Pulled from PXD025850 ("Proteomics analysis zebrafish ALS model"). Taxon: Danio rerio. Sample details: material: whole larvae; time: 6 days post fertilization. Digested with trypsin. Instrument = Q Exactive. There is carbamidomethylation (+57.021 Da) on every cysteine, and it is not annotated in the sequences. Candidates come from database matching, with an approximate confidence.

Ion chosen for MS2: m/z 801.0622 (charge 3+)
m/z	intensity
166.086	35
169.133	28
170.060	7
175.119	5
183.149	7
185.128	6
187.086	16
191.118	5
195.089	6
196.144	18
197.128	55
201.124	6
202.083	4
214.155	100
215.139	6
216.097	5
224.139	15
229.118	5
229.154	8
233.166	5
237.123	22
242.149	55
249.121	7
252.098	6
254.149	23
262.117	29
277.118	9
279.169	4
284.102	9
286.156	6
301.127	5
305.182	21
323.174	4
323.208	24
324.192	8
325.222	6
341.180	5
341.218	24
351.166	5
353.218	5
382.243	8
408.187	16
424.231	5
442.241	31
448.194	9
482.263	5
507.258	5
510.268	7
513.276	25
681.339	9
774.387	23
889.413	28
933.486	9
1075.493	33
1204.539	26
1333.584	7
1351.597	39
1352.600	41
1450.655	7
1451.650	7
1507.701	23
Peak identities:
a2 214.155
internal PV 197.128
b2 242.149
y11 M+1 1352.600
y11 1351.597
y9 1075.493
y4 442.241
internal NF 262.117
internal PV-CO 169.133
y8 889.413
y10 1204.539
y5 513.276
b3-H2O 323.208
b3 341.218
internal GPV 254.149
y7 774.387
y13 1507.701
y3 305.182
b2-H2O 224.139
b9-H2O 933.486
internal FE 277.118
b6-NH3 681.339
b3-NH3 324.192
b4-NH3 510.268
y11-H2O 1333.584
y12 M+1 1451.650
internal FE-CO 249.121
y12 1450.655
internal VW 286.156
internal HG 195.089
internal WN 301.127
y4-H2O 424.231
internal PVGV 353.218
Sequences that fit:
1) QIVWNGPVGVFEWDNFAHGTK	0.99
Elemental formula: C113H157N29O30
Monoisotopic mass: 2400.1651 Da
Precursor mass error: -0.1 ppm
Matched intensity: 75%
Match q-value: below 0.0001
Residues the ladder does not order: Q1-I2, W4-V8, N15-F16, G19-K21